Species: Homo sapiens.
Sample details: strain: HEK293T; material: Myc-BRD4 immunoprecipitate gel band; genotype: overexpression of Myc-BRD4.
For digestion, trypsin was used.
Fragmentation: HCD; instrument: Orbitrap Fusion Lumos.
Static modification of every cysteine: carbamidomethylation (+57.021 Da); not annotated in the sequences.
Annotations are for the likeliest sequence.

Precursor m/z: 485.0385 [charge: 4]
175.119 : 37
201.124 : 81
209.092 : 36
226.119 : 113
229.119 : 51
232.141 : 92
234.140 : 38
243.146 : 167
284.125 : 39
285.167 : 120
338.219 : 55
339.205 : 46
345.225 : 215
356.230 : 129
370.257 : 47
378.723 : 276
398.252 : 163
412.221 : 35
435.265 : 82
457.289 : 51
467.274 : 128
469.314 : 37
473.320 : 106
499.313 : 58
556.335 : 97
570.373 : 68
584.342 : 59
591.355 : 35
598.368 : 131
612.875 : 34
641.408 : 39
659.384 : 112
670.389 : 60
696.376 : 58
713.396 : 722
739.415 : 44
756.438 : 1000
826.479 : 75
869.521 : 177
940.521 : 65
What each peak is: {"175.119": "y1", "232.141": "y2", "345.225": "y3", "473.320": "y4", "659.384": "y6", "756.438": "y7", "378.723": "y7²⁺", "869.521": "y8", "435.265": "y8²⁺", "499.313": "y9²⁺", "556.335": "y10²⁺", "612.875": "y11²⁺", "670.389": "y12²⁺", "285.167": "b2", "398.252": "b3", "243.146": "b4²⁺", "598.368": "b5", "713.396": "b6", "826.479": "b7", "940.521": "b8", "591.355": "b10²⁺", "739.415": "y7-NH3", "467.274": "b4-H2O", "234.140": "b4-H2O²⁺", "370.257": "a3", "570.373": "a5", "201.124": "internal LS", "229.119": "internal LD", "284.125": "internal PGE", "356.230": "internal INK", "412.221": "internal PGEK", "469.314": "internal INKL"}
Peptide matches: {"RQLSLDINKLPGEKLGR": "99%"}
Molecular formula: C84H149N27O25; Calculated monoisotopic mass: 1936.1218 Da; Share of listed intensity explained: 91%; Backbone bonds with an ion: 14 of 16; Neutral mass: 1936.125 Da